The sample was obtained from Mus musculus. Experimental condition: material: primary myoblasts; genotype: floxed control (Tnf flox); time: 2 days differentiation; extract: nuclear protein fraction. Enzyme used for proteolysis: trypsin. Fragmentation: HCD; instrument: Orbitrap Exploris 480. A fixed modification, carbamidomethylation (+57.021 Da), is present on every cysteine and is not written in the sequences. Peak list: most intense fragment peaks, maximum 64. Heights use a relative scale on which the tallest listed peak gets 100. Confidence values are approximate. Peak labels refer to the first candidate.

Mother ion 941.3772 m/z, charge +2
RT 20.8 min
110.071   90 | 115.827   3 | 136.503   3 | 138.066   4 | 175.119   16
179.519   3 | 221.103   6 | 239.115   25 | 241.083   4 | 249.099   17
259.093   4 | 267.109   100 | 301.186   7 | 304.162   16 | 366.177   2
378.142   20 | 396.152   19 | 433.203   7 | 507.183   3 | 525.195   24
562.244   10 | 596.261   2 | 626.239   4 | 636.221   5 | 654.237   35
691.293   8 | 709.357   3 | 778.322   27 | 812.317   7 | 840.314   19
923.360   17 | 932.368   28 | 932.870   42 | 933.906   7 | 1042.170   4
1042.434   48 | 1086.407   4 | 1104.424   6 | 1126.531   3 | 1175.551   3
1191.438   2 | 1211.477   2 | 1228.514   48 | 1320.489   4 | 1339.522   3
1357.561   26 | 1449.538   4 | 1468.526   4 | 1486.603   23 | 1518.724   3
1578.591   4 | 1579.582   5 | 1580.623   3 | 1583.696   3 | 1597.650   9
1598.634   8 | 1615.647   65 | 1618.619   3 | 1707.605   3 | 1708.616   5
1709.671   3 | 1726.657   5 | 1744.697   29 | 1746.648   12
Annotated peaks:
175.119,y1
304.162,y2
433.203,y3
562.244,y4
691.293,y5
778.322,y6
1042.434,y8
1228.514,y9
1357.561,y10
1486.603,y11
1615.647,y12
1744.697,y13
267.109,b2
396.152,b3
525.195,b4
654.237,b5
840.314,b6
1104.424,b8
1191.438,b9
1320.489,b10
1449.538,b11
1578.591,b12
1707.605,b13
1211.477,y9-NH3
1339.522,y10-H2O
1597.650,y12-H2O
1598.634,y12-NH3
1726.657,y13-H2O
249.099,b2-H2O
378.142,b3-H2O
507.183,b4-H2O
636.221,b5-H2O
923.360,b7-H2O
1086.407,b8-H2O
239.115,a2
626.239,a5
812.317,a6
932.368,p-H2O++
932.870,p-NH3++
241.083,EE-H2O internal
259.093,EE internal
110.071,Imm-H
1579.582,b12 M+1
1708.616,b13 M+1
Suggested sequence: HEEEEWTYSEEEER
Estimated confidence: confident, 99%
PTMs: none
Formula: C79H108N20O34
Error: +3.3 ppm
Share of listed intensity explained: 91%
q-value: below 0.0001
Protein match: Titin (Ttn, A2ASS6)
Protein positions: 10369-10382
Neutral mass: 1880.740 Da